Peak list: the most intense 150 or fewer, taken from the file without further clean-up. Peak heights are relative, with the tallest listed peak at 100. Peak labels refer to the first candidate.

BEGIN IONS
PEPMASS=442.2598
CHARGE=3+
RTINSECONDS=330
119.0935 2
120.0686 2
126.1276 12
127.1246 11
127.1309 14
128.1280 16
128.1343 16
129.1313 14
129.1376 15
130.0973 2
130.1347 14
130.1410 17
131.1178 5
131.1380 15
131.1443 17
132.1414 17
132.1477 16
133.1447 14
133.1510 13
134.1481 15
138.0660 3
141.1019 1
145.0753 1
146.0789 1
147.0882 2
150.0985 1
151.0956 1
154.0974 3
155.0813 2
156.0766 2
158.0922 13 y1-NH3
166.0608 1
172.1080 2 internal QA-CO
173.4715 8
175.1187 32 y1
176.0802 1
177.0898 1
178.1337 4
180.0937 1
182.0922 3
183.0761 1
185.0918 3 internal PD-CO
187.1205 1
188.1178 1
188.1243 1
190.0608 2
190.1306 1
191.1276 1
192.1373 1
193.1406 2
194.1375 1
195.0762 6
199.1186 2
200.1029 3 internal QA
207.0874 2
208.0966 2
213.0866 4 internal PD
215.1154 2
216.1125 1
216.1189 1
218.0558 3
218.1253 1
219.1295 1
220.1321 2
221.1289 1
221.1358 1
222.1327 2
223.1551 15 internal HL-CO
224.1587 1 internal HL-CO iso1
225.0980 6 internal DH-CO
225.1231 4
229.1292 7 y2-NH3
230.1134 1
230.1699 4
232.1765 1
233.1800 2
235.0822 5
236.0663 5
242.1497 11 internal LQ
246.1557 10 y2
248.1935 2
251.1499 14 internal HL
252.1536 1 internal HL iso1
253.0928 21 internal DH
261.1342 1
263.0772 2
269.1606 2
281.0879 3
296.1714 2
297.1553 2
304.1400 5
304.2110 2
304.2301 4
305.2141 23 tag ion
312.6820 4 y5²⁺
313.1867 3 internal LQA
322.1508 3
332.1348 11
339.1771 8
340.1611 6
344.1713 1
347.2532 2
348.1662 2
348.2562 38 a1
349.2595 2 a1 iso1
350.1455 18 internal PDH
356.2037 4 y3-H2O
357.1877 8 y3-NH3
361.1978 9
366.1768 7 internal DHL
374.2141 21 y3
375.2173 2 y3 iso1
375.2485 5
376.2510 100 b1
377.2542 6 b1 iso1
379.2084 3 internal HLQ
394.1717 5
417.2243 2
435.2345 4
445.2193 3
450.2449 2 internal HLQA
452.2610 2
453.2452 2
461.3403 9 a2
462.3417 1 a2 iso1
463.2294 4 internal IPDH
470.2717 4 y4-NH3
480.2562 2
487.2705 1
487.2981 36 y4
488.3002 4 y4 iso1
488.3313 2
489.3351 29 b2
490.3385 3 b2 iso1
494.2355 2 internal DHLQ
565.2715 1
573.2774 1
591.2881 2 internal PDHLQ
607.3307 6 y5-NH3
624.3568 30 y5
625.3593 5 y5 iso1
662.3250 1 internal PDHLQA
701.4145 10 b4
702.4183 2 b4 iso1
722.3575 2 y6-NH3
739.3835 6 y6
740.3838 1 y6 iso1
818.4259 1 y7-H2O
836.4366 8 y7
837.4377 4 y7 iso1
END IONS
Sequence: (itraq8)-AIPDHLQAR (confidence 0.99)
Modified residues: an iTRAQ 8-plex tag on the N-terminus
Calculated mass: 1323.7566 Da
Intensity explained: 55%
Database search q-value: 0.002
Species: Saccharomyces cerevisiae
Measured neutral mass: 1323.758 Da

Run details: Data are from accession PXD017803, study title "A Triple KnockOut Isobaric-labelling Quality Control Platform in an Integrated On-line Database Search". The analysed material came from Saccharomyces cerevisiae. The study presents a quality control platform for isobaric-tag (TMTpro) quantification built on a Triple Knock-Out yeast digest standard, in which knockout channels reveal ratio compression from ion interference. Labelled standard digests are acquired with different acquisition methods to compare interference and instrument performance. The peptides come from proteins digested with trypsin. Tandem mass spectra were obtained by HCD.